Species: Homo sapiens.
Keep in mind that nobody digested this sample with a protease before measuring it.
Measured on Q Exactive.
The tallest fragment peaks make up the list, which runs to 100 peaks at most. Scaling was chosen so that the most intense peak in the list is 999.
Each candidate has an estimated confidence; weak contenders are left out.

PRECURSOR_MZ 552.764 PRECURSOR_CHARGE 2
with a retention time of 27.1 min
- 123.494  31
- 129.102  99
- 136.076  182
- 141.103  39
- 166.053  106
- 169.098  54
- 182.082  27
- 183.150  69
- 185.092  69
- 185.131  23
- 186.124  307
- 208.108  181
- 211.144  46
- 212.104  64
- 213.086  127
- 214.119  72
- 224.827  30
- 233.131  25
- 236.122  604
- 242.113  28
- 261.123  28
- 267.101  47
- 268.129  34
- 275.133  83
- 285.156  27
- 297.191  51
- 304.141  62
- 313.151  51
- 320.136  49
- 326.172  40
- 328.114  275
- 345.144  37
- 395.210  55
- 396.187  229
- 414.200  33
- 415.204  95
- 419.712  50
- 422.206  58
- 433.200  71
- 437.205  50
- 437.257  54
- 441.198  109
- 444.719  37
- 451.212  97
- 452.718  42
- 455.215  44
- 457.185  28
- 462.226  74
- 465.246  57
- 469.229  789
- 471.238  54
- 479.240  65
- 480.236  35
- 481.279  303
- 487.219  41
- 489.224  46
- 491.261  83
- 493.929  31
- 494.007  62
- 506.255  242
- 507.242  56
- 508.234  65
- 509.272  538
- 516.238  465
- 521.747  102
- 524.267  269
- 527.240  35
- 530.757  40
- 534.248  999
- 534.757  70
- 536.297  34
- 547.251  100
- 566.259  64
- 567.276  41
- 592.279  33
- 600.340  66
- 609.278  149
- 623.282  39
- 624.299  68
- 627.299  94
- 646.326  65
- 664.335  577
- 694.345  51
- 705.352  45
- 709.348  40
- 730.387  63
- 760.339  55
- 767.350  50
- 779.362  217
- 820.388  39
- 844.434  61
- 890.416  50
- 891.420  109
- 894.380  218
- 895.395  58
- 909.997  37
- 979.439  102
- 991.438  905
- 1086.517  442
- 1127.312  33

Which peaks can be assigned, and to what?
y1 (166.053), y2 (267.101), y5 (567.276), y6 (664.335), y7 (779.362), y8 (894.380), y9 (991.438), b2 (211.144), b3 (326.172), b4 (441.198), b6 (609.278), b8(2+) (419.712), y6-18 (646.326), y9-18(2+) (487.219), a2 (183.150), int PAK (297.191), int PDD (328.114), int PDDPAK (624.299)

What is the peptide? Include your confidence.
LPDDPAKTTM[Oxidation], 90%

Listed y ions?
y1, y2, y5, y6, y7, y8 and y9.

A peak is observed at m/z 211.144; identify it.
m/z 211.144: b2, the first 2 residues (LP), charge 1+.

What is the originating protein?
Dynactin subunit 4 (DCTN4, Q9UJW0), residues 94 to 103.